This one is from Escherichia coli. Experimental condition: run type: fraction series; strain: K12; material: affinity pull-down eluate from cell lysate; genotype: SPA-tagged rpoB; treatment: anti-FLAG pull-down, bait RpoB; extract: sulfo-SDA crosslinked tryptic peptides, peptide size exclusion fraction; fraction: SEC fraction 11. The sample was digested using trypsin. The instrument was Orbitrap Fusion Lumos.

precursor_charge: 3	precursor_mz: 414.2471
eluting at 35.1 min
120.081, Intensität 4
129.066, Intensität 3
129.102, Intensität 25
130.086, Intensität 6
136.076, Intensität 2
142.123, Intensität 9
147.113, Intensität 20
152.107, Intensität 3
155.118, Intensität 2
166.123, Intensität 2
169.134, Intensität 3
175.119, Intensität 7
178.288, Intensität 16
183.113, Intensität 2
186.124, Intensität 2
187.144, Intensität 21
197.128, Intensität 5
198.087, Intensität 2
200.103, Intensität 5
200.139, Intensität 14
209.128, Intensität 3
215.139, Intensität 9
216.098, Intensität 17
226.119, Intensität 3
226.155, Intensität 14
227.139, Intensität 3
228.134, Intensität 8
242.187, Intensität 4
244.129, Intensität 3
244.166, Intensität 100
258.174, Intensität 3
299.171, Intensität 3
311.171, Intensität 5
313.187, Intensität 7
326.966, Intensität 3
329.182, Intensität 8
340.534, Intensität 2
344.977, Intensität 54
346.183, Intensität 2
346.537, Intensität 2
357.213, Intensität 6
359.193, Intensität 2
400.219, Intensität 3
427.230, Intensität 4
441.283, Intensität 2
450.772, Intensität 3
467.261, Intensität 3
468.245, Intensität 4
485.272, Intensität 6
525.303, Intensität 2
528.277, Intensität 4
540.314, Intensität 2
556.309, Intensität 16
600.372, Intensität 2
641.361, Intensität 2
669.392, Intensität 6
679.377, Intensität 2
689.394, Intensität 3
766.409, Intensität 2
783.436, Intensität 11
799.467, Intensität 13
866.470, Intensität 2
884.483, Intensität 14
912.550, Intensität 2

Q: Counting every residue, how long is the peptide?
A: Number of residues: 11.

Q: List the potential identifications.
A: ITNIAQLKDPK (almost certain, 99%)

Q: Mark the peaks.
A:
129.10 y1-H2O
130.09 y1-NH3
147.11 y1
187.14 a2
197.13 b2-H2O
215.14 b2
226.16 y2-H2O
227.14 y2-NH3
244.17 y2
299.17 internal-NIA
311.17 b3-H2O
313.19 internal-IAQ
329.18 b3
357.21 internal-LKD
359.19 y3
400.22 internal-TNIA
427.23 internal-NIAQ
441.28 internal-AQLK
485.27 internal-QLKD
600.37 y5
641.36 b6
799.47 y7
912.55 y8

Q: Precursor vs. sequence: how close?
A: A theoretical m/z of 414.2468 puts the error at +0.6 ppm.